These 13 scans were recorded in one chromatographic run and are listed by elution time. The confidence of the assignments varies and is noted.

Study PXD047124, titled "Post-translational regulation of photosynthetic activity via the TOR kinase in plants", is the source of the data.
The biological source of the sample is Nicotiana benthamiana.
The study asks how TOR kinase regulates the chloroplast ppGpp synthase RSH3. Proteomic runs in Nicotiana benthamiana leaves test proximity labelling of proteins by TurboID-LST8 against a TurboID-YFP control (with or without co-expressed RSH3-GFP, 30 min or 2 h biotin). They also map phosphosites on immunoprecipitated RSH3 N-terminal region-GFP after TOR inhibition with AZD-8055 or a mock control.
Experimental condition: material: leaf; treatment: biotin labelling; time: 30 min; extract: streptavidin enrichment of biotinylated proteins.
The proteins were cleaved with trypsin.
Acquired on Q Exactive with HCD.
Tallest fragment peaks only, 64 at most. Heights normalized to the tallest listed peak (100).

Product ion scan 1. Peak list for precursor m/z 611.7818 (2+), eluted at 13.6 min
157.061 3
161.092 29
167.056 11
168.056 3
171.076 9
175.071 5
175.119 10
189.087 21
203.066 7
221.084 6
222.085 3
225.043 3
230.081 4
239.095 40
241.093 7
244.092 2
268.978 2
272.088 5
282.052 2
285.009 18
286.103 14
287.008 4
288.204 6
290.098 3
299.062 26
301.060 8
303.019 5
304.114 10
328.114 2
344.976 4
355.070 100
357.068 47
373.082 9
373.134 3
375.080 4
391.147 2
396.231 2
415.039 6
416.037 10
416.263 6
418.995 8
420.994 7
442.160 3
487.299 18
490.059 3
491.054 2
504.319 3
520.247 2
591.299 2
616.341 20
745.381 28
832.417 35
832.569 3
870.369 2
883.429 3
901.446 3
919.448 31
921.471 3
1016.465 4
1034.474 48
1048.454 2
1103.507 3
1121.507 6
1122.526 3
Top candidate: TSDSSEEAQLR 75%
Annotation:
- 157.061: internal SS-H2O
- 161.092: a2+
- 171.076: b2-H2O+
- 175.071: internal SS
- 175.119: y1+
- 189.087: b2+
- 203.066: internal SD
- 272.088: internal SDS-H2O
- 286.103: b3-H2O+
- 288.204: y2+
- 290.098: internal SDS
- 304.114: b3+
- 373.134: b4-H2O+
- 391.147: b4+
- 416.263: y3+
- 487.299: y4+
- 616.341: y5+
- 745.381: y6+
- 832.417: y7+
- 919.448: y8+
- 1016.465: y9-H2O+
- 1034.474: y9+
- 1103.507: y10-H2O+
- 1121.507: y10+

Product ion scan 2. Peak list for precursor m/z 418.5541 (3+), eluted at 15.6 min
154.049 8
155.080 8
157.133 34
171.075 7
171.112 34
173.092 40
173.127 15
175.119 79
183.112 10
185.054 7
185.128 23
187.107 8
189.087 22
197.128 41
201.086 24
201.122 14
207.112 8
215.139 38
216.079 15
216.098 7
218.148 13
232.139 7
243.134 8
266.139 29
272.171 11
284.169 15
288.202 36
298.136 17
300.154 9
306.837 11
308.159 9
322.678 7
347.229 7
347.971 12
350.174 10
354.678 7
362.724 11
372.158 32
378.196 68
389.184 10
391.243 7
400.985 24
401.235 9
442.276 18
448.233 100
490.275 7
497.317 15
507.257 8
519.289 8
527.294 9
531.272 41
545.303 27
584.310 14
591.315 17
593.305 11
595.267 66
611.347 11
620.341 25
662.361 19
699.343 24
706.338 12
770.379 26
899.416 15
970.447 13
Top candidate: LAVAEAN[Deamidated]GSGVHK 90%
Elemental formula: C53H88N16O19 | Monoisotopic mass: 1252.6412 Da | Explained intensity: 14%
Annotation:
- 157.133: a2+
- 185.128: b2+
- 284.169: y2+
- 350.174: y7++
- 527.294: y5+
- 584.310: y6+
- 699.343: y7+
- 770.379: y8+
- 899.416: y9+
- 970.447: y10+

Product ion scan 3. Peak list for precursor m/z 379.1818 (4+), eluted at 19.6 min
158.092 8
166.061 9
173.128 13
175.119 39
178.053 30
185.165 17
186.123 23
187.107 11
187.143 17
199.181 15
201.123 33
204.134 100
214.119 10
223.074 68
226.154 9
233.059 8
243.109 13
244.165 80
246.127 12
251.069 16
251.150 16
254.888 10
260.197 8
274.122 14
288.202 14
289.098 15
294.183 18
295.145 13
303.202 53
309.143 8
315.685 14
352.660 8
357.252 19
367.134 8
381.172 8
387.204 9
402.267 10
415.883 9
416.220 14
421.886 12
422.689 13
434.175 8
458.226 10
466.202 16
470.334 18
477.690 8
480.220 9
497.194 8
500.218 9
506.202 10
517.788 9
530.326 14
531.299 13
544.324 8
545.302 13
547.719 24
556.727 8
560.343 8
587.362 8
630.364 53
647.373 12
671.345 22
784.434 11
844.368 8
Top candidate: M[Dioxidation]SGGDHIHSGTVVGK 85%
Elemental formula: C61H100N20O23S | Monoisotopic mass: 1512.6991 Da | Explained intensity: 37%
Annotation:
- 186.123: y2-H2O+
- 187.107: y2-NH3+
- 204.134: y2+
- 223.074: a2+
- 233.059: b2-H2O+
- 251.069: b2+
- 303.202: y3+
- 367.134: internal GGDH
- 402.267: y4+
- 421.886: y13+++
- 434.175: b8++
- 477.690: b9++
- 497.194: b10-H2O++
- 506.202: b10++
- 517.788: y10++
- 547.719: b11-H2O++
- 556.727: b11++
- 560.343: y6+
- 647.373: y7+
- 784.434: y8+

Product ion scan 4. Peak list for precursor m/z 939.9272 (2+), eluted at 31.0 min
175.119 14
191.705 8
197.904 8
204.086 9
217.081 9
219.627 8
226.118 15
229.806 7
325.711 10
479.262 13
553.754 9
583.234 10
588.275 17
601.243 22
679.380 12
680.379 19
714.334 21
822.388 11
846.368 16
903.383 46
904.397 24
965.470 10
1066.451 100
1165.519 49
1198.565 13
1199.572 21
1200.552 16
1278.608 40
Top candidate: DGQ[Deamidated]EGLLVYGGNSPSNDR 90%
Elemental formula: C77H119N23O32 | Monoisotopic mass: 1877.8391 Da | Explained intensity: 60%
Annotation:
- 175.119: y1+
- 583.234: b6-H2O+
- 588.275: y5+
- 601.243: b6+
- 714.334: b7+
- 846.368: y8+
- 903.383: y9+
- 1066.451: y10+
- 1165.519: y11+
- 1278.608: y12+

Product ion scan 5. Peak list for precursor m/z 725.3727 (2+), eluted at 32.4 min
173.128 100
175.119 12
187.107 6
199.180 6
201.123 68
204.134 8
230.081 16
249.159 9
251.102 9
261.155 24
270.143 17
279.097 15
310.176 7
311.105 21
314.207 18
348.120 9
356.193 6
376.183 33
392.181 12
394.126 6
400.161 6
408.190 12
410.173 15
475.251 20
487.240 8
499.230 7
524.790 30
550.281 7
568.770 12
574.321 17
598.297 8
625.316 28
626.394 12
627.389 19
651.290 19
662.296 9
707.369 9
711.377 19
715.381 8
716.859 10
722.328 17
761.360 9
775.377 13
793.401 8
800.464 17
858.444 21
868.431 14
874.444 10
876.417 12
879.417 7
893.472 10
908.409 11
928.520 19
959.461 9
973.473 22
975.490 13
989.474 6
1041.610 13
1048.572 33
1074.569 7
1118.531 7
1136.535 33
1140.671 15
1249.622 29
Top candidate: TVLYDFHVVN[Deamidated]GGK 99%
Elemental formula: C67H100N16O20 | Monoisotopic mass: 1448.7300 Da | Explained intensity: 55%
Annotation:
- 173.128: a2+
- 187.107: y2-NH3+
- 201.123: b2+
- 204.134: y2+
- 251.102: internal YD-CO
- 261.155: y3+
- 279.097: internal YD
- 314.207: b3+
- 356.193: y7++
- 376.183: y4+
- 392.181: internal LYD
- 400.161: internal DFH
- 475.251: y5+
- 487.240: y9++
- 499.230: internal DFHV
- 568.770: y10++
- 574.321: y6+
- 625.316: y11++
- 711.377: y7+
- 716.859: p-NH3++
- 858.444: y8+
- 876.417: b7+
- 973.473: y9+
- 975.490: b8+
- 1074.569: b9+
- 1118.531: y10-H2O+
- 1136.535: y10+
- 1249.622: y11+

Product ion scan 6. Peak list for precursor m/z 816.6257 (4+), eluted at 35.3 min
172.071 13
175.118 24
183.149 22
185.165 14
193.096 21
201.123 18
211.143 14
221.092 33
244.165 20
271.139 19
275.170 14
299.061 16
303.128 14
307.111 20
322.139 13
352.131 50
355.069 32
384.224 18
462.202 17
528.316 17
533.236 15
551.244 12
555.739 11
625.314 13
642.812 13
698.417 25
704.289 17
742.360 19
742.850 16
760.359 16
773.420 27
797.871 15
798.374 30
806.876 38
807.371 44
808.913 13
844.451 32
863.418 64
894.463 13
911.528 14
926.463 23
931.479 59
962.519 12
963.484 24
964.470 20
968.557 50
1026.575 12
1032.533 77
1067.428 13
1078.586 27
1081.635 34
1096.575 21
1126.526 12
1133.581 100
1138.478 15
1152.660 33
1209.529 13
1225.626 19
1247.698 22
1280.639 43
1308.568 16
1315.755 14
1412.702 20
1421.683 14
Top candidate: SSGAADDKN[Deamidated]GYAAESLIEEEEGINDHSVVQK 80%
Annotation:
- 275.170: y2+
- 303.128: b4+
- 704.289: b15-H2O++
- 742.360: y13++
- 797.871: y14-H2O++
- 798.374: y14-NH3++
- 806.876: y14++
- 807.371: y14++ 13C
- 863.418: y15++
- 926.463: y8+
- 963.484: y17++
- 1067.428: b11+
- 1096.575: y10+
- 1138.478: b12+
- 1225.626: y11+

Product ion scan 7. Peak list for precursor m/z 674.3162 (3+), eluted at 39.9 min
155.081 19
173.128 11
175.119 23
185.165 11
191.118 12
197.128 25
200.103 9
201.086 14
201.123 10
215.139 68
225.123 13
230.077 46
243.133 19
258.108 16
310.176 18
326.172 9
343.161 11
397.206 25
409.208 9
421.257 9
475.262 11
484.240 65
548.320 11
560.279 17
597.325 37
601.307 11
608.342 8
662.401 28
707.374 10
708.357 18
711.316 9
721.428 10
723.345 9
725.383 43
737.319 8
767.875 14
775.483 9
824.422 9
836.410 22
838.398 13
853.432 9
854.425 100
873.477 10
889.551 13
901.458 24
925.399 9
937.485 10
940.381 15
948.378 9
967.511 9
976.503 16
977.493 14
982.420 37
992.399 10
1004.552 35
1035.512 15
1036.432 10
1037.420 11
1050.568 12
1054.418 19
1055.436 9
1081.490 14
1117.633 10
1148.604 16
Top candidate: ELTTEIDNNIEQISSYK plus an aluminium ion in place of three protons (+23.958 Da), site not determined 90%
Protein: Keratin, type I cytoskeletal 10 (KRT10, P13645)
Annotation:
- 173.128: internal IS-CO
- 201.123: internal IS
- 215.139: a2+
- 225.123: b2-H2O+
- 230.077: internal DN
- 243.133: b2+
- 258.108: internal EQ
- 310.176: y2+
- 326.172: b3-H2O+
- 343.161: internal IDN
- 397.206: y3+
- 484.240: y4+
- 597.325: y5+
- 707.374: y6-H2O+
- 708.357: y6-NH3+
- 711.316: b6+
- 725.383: y6+
- 836.410: y7-H2O+
- 854.425: y7+
- 940.381: b8+
- 967.511: y8+
- 1054.418: b9+

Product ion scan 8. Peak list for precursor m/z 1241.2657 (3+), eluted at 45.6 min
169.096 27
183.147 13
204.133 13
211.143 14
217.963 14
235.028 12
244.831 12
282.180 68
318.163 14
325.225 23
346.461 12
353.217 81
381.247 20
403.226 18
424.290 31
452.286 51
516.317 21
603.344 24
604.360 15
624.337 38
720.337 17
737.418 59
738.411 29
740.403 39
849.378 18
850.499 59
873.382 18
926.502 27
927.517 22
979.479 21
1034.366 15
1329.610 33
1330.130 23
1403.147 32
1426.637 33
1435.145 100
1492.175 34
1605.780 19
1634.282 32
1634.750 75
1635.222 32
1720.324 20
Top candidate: APIAVGDIIPDGTVSYFDEQDQM[Oxidation]Q[Deamidated]SVSVHSLAQGK at M+2 30%; else APIAVGDIIPDGTVSYFDEQ[Deamidated]DQM[Oxidation]QSVSVHSLAQGK at M+2 30%; else APIAVGDIIPDGTVSYFDEQDQ[Deamidated]M[Oxidation]QSVSVHSLAQGK at M+2 30%
Protein: Glutaredoxin-dependent peroxiredoxin (R9W2E1)
Annotation (first sequence):
- 169.096: b2+
- 183.147: internal PI-CO
- 204.133: y2+
- 211.143: internal PI
- 282.180: b3+
- 325.225: a4+
- 353.217: b4+
- 381.247: internal PIAV
- 403.226: y4+
- 424.290: a5+
- 452.286: b5+
- 516.317: y5+
- 603.344: y6+
- 624.337: b7+
- 737.418: b8+
- 740.403: y7+
- 850.499: b9+
- 926.502: y9+
- 1329.610: y24++
- 1426.637: y26-H2O++
- 1492.175: y27++
- 1634.750: y30++

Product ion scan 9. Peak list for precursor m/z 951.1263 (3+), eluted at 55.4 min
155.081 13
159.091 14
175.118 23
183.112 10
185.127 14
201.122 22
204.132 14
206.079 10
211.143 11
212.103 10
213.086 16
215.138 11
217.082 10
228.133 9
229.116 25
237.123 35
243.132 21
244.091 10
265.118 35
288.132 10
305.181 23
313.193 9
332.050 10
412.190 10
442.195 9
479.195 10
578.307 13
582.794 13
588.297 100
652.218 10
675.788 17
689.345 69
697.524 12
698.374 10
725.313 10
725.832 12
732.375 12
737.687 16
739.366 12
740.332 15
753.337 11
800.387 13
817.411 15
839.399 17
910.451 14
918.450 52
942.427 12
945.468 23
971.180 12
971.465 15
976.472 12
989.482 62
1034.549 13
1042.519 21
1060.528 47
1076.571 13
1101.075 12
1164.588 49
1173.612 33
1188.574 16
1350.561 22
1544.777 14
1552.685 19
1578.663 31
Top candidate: TYFGN[Deamidated]GVSFGDGFVEVLAATQTPGETGK at M+1 90%
Elemental formula: C128H188N30O44 | Monoisotopic mass: 2849.3396 Da | Explained intensity: 57%
Annotation:
- 155.081: internal PG
- 185.127: internal LA
- 201.122: internal VE-CO
- 204.132: y2+
- 229.116: internal VE
- 237.123: a2+
- 265.118: b2+
- 305.181: y3+
- 412.190: b3+
- 442.195: internal PGETG
- 578.307: y12-H2O++
- 588.297: y6+
- 689.345: y7+
- 740.332: b7+
- 800.387: y8-NH3+
- 817.411: y8+
- 910.451: y18++
- 918.450: y9+
- 971.465: y10-H2O+
- 989.482: y10+
- 1042.519: y11-H2O+
- 1060.528: y11+
- 1173.612: y12+
- 1350.561: b13+
- 1578.663: b15+

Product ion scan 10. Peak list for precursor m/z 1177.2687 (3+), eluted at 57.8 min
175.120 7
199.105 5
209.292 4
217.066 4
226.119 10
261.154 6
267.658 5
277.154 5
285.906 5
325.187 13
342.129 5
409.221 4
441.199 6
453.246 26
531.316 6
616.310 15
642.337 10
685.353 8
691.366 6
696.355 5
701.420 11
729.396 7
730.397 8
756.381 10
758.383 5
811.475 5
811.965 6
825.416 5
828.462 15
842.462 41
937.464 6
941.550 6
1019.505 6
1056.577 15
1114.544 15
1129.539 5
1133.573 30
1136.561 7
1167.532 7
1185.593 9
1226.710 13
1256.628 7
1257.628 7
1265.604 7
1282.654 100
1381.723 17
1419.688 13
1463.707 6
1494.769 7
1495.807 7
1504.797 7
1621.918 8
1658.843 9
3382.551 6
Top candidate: ELVDDLAMQVAAYPQVQYLVPEDVPEEIINK at M+1 90%
Elemental formula: C159H250N36O52S | Monoisotopic mass: 3527.7746 Da | Explained intensity: 61%
Annotation:
- 226.119: internal PQ
- 261.154: y2+
- 277.154: internal YL
- 325.187: internal PQV
- 342.129: internal PED
- 441.199: internal VPED
- 453.246: internal PQVQ
- 616.310: internal PQVQY
- 685.353: b6+
- 691.366: y12++
- 696.355: internal PEEIIN
- 729.396: internal PQVQYL
- 730.397: internal PQVQYL 13C
- 756.381: b7+
- 842.462: y7+
- 1056.577: y9+
- 1114.544: b10+
- 1185.593: b11+
- 1256.628: b12+
- 1257.628: b12+ 13C
- 1265.604: y11-NH3+
- 1282.654: y11+
- 1381.723: y12+
- 1419.688: b13+

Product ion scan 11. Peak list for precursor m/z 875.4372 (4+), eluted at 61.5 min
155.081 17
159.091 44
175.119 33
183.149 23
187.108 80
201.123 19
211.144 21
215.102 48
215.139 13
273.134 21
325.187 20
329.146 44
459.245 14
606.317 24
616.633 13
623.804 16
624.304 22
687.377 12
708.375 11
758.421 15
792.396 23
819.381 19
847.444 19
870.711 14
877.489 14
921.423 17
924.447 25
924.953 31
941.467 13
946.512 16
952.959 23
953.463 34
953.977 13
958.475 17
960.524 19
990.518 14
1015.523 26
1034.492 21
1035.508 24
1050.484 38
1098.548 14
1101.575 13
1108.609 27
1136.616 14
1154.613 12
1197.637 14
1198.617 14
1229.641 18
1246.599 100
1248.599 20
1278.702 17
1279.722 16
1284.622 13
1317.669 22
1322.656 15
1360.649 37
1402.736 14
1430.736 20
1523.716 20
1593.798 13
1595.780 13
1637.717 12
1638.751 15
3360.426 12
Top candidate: DVNWTSVRPVYIYGPLNYNPVEEWFFHR at M+1 99%
Elemental formula: C167H229N41O43 | Monoisotopic mass: 3496.6993 Da | Explained intensity: 63%
Annotation:
- 155.081: internal GP
- 159.091: imm(W)
- 175.119: y1+
- 183.149: internal PL-CO
- 187.108: a2+
- 211.144: internal PL
- 215.102: b2+
- 325.187: internal PLN
- 329.146: b3+
- 459.245: y3+
- 606.317: y4+
- 616.633: y14+++
- 623.804: y9++
- 624.304: y9++ 13C
- 792.396: y5+
- 819.381: y12++
- 921.423: y6+
- 924.447: y14++
- 924.953: y14++ 13C
- 952.959: y15++
- 953.463: y15++ 13C
- 958.475: b8+
- 1034.492: y16++
- 1050.484: y7+
- 1154.613: b10+
- 1246.599: y9+
- 1317.669: b11+
- 1360.649: y10+
- 1430.736: b12+
- 1523.716: y11+
- 1593.798: b13+

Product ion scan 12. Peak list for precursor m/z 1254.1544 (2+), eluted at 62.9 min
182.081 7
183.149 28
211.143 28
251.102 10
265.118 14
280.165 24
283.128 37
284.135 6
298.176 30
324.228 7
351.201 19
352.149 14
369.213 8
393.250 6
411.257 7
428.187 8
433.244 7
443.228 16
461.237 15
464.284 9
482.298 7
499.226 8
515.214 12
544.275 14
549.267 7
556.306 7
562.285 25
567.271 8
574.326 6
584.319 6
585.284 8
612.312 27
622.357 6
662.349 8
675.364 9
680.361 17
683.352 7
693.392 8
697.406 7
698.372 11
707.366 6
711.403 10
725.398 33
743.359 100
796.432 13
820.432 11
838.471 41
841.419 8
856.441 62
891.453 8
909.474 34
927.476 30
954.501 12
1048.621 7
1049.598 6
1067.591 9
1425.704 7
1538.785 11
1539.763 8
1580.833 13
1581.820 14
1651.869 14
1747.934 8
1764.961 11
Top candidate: SEPLGTISAAPWGSALILPISYTY 90%
Elemental formula: C118H179N25O35 | Monoisotopic mass: 2506.2995 Da | Explained intensity: 65% | Peptide ends: one end was not made by the enzyme
Annotation:
- 182.081: y1+
- 183.149: internal PL-CO
- 211.143: internal PL
- 251.102: internal SY
- 265.118: y2-H2O+
- 280.165: internal PIS-H2O
- 283.128: y2+
- 298.176: internal PIS
- 324.228: internal ILP
- 352.149: internal SYT
- 369.213: internal PLGT
- 411.257: internal LPIS
- 428.187: y3-H2O+
- 461.237: internal PISY
- 482.298: internal PLGTI
- 499.226: internal PWGSA
- 515.214: y4-H2O+
- 562.285: internal PISYT
- 567.271: b6-H2O+
- 585.284: b6+
- 612.312: internal PWGSAL
- 680.361: b7-H2O+
- 698.372: b7+
- 743.359: y6+
- 856.441: b9+
- 909.474: b10-H2O+
- 927.476: b10+
- 1425.704: b15+
- 1538.785: b16+
- 1580.833: y14+
- 1651.869: b17+
- 1764.961: b18+

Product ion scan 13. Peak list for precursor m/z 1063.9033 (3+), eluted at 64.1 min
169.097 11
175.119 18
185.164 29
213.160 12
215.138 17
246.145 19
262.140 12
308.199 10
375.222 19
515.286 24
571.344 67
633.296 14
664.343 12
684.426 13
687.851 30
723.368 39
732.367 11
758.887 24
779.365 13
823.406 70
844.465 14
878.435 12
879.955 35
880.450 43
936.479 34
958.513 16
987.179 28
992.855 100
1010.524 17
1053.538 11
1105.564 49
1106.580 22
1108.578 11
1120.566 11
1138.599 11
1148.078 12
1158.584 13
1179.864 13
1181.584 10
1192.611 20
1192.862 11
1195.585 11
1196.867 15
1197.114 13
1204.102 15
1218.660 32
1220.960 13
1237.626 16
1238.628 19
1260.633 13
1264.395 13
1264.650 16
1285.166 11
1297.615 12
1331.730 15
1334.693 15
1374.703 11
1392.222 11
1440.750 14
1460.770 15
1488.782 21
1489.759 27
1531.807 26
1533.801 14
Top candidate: LVPPLTITEQELDHAAEILFNC[Carbamidomethyl]LPVLDK at M+1 90%
Elemental formula: C145H234N34O44S | Monoisotopic mass: 3187.6839 Da | Explained intensity: 34%
Annotation:
- 185.164: a2+
- 213.160: b2+
- 262.140: y2+
- 308.199: internal PPL
- 375.222: y3+
- 571.344: y5+
- 684.426: y6+
- 844.465: y7+
- 958.513: y8+
- 992.855: y26+++
- 1105.564: y9+
- 1218.660: y10+
- 1331.730: y11+
- 1460.770: y12+
- 1488.782: y26++
- 1531.807: y13+